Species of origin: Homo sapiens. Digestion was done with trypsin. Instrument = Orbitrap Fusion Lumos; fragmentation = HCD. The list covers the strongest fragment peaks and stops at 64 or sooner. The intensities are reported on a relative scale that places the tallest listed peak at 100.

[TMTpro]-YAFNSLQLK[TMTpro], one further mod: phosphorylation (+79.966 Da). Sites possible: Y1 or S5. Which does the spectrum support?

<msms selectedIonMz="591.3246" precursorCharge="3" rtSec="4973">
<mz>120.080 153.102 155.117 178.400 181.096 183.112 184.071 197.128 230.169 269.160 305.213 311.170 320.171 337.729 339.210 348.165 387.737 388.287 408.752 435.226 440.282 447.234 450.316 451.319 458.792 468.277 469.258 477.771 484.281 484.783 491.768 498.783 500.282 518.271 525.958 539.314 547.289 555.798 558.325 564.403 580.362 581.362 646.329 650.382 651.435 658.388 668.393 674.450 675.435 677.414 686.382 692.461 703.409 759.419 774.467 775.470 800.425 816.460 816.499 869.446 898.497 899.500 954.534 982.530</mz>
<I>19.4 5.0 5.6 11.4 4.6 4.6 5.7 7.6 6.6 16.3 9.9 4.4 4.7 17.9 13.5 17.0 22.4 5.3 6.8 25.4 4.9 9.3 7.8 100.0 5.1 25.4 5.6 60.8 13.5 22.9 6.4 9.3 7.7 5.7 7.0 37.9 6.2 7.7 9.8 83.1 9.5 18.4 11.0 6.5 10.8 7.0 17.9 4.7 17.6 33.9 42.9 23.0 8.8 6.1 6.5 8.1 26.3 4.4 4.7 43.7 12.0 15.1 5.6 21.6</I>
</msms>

Checked against b2+ at 539.314, b3+ at 686.382 and b4+ at 800.425: S5 fits, no fit for Y1. The modification is placed on S5, which gives [TMTpro]-YAFNS[Phospho]LQLK[TMTpro].

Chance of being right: 99%
Peaks accounted for: 120.08 is imm. F | 305.21 is tag ion | 440.28 is a1+ | 451.32 is y1+ | 468.28 is b1+ | 477.77 is y5-H2O++ | 539.31 is b2+ | 564.40 is y2+ | 658.39 is a3+ | 674.45 is y3-H2O+ | 675.44 is y3-NH3+ | 686.38 is b3+ | 692.46 is y3+ | 800.43 is b4+ | 869.45 is b5-H3PO4+ | 954.53 is y5-H2O+ | 982.53 is b6-H3PO4+